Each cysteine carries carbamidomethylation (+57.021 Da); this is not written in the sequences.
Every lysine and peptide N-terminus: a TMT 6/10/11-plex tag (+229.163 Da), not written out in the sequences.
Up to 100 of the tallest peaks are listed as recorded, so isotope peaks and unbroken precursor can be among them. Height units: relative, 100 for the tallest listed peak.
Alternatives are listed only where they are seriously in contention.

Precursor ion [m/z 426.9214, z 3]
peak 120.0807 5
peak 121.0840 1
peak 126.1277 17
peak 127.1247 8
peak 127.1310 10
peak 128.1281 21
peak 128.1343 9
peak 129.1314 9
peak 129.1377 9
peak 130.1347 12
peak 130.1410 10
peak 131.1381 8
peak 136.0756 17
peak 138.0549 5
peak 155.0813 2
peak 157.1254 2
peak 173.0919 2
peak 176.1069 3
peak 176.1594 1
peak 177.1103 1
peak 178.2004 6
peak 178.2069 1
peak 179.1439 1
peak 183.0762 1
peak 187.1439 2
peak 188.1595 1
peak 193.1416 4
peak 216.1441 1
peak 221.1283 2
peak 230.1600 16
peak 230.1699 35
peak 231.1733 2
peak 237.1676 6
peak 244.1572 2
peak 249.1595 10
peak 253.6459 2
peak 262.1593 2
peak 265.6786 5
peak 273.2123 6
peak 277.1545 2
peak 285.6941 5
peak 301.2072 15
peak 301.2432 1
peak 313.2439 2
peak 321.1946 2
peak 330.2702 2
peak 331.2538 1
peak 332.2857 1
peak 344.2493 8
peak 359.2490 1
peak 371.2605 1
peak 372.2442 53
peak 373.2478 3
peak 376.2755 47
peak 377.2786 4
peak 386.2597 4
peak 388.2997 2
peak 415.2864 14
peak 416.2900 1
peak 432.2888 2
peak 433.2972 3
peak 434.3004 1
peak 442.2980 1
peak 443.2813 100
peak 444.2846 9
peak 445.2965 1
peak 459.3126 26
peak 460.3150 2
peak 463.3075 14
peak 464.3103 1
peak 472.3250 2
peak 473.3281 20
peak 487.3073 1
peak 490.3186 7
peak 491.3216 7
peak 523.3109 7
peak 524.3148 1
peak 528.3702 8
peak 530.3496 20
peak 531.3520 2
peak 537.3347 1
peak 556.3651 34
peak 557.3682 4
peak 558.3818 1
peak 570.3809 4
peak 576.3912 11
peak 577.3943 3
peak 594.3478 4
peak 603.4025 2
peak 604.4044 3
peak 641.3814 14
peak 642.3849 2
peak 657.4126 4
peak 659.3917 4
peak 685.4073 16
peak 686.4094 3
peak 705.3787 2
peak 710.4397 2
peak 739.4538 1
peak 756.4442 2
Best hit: AAALEAM[Oxidation]K (99%)
Mods: oxidation on M7
Formula: C50[13C]8H101N11[15N]2O16S
Precursor mass error: +0.4 ppm
Intensity explained: 73%
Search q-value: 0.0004
Protein: Stress-induced-phosphoprotein 1 (Stip1, Q60864)
Residues the ladder does not order: none
What each peak is:
376.2755	y1
523.3109	y2
262.1593	y2++
594.3478	y3
301.2072	b1
372.2442	b2
443.2813	b3
556.3651	b4
685.4073	b5
756.4442	b6
359.2490	y1-NH3
459.3126	y2-CH4SO
230.1600	y2-CH4SO++
253.6459	y2-NH3++
530.3496	y3-CH4SO
659.3917	y4-CH4SO
705.3787	y4-H2O
273.2123	a1
344.2493	a2
415.2864	a3
528.3702	a4
657.4126	a5
230.1699	tag ion
126.1277	tag reporter
127.1247	tag reporter
127.1310	tag reporter
128.1281	tag reporter
128.1343	tag reporter
129.1314	tag reporter
129.1377	tag reporter
130.1347	tag reporter
130.1410	tag reporter
131.1381	tag reporter
231.1733	tag ion 13C
373.2478	b2 13C
377.2786	y1 13C
416.2900	a3 13C
444.2846	b3 13C
460.3150	y2-CH4SO 13C
524.3148	y2 13C
531.3520	y3-CH4SO 13C
557.3682	b4 13C
686.4094	b5 13C

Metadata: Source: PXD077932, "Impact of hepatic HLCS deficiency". The biological material was derived from Mus musculus. Conditions of this sample: run type: fraction series; material: liver; genotype: Hlcs floxed; time: 24 h fasted; tmt mix: eGFP-injected control and iCre-injected Hlcs liver knockout; fraction: 3. The protease used was trypsin. MS2 spectra: HCD, acquired on Orbitrap Fusion Lumos.